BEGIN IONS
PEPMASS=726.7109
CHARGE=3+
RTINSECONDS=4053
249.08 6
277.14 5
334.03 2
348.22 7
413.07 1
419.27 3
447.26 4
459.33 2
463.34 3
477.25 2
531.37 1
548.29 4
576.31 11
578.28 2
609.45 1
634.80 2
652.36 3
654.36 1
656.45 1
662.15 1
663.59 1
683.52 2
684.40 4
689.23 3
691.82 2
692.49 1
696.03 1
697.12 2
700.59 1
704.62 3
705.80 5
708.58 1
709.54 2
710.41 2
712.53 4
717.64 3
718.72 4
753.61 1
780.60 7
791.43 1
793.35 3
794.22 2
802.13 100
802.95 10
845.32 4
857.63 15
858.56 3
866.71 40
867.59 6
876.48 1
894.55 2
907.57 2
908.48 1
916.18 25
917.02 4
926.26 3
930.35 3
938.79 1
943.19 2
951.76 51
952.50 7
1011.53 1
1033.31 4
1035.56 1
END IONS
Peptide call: no peptide assigned

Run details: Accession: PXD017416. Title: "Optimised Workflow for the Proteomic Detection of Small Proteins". Sample from Bacillus subtilis subsp. subtilis str. 168. Conditions of this sample: strain: 168 trp+; material: cells; extract: Lys-C digest; method: LTQ Orbitrap Elite, CID. For these spectra the fragmentation method was CID. Low-resolution MS/MS; allow 0.5 m/z on fragment masses.